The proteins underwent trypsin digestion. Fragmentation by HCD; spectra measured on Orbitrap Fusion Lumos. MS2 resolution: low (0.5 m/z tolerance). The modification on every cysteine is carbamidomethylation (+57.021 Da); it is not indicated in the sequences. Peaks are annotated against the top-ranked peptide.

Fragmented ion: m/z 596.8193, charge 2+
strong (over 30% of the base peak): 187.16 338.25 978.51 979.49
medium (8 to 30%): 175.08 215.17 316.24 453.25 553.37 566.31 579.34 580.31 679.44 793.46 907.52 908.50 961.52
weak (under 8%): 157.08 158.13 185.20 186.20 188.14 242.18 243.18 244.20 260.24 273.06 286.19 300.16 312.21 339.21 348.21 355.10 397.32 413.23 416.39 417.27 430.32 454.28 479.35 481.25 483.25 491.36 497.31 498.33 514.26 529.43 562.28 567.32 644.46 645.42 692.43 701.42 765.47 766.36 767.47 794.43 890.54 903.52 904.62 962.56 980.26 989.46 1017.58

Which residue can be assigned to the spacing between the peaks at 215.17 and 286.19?
The spacing of 71.02 matches alanine (A), whose residue mass is 71.04.

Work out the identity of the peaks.
175.08 = y1, 338.25 = y2, 453.25 = y3, 566.31 = y4, 679.44 = y5, 793.46 = y6, 397.32 = y6 2+, 907.52 = y7, 978.51 = y8, 215.17 = b2, 286.19 = b3, 514.26 = b5, 890.54 = y7-NH3, 961.52 = y8-NH3, 497.31 = b5-NH3, 187.16 = a2, 567.32 = y4 isotope, 794.43 = y6 isotope, 908.50 = y7 isotope, 962.56 = y8-NH3 isotope, 979.49 = y8 isotope

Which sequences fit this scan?
TIANNILDYR, high, 99%

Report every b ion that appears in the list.
b2, b3 and b5.

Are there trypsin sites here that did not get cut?
No missed cleavages.

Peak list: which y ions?
y1, y2, y3, y4, y5, y6, y7 and y8.

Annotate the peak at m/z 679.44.
m/z 679.44 is identified as y5, representing the last 5 residues (ILDYR), charge 1+.